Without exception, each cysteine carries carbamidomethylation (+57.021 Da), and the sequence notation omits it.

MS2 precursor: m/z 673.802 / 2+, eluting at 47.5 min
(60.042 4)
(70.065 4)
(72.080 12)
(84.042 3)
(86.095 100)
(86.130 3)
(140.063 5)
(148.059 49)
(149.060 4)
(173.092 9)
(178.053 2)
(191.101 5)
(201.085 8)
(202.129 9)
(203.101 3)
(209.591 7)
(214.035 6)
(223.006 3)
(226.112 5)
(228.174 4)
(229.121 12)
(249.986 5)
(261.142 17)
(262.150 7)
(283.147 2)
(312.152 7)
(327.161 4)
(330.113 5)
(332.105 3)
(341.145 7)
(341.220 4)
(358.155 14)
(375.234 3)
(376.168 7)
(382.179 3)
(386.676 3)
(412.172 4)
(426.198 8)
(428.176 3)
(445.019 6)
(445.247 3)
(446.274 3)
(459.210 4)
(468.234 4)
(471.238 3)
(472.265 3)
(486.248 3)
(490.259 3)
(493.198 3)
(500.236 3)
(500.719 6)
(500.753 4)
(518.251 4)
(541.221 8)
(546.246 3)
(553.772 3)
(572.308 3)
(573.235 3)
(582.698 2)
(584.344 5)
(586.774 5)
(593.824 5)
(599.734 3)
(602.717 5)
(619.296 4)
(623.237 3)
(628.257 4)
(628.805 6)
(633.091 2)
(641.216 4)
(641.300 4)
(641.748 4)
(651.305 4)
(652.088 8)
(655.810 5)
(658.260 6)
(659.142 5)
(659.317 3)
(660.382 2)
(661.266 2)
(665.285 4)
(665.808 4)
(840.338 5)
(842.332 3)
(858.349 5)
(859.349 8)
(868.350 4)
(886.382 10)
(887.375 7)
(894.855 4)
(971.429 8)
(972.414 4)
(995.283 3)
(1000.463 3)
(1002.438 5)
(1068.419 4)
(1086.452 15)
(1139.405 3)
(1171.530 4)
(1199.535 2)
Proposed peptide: AEPGADSTEIDIE - 99%
Modifications: none; Theoretical neutral mass: 1345.5885 Da; Intensity explained: 45%; Bonds covered: 8 of 12; From protein: Heat-shock protein Hsp20 (hsp20, I3R1P1); Species: Haloferax mediterranei; Neutral mass: 1345.589 Da; Stretches of unproven order: A1-E2, P3-A5, T8-E9
Ions assigned: 148.059 y1 | 261.142 y2 | 376.168 y3 | 201.085 b2 | 426.198 b5 | 541.221 b6 | 628.257 b7 | 858.349 b9 | 971.429 b10 | 1086.452 b11 | 1199.535 b12 | 358.155 y3-H2O | 471.238 y4-H2O | 840.338 b9-H2O | 173.092 a2 | 665.285 precursor-NH3++ | 341.145 internal PGAD | 428.176 internal PGADS | 70.065 imm P | 84.042 imm E-H2O | 86.095 imm L/I

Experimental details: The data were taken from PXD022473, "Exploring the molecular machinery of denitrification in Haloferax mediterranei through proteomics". Sample origin: Haloferax mediterranei ATCC 33500. Experimental condition: strain: R-4 (ATCC 33500); material: membrane fraction (detergent micelles); genotype: wild type; treatment: anaerobic with 50 mM nitrate (denitrifying); time: 6 days anaerobic incubation; medium: 20% salt water with 0.5% yeast extract; extract: Triton X-100 solubilised membrane proteins; method: reversed-phase peptide LC, positive ESI QTOF, Auto MS/MS. Proteolysis: trypsin. For these spectra the fragmentation method was CID.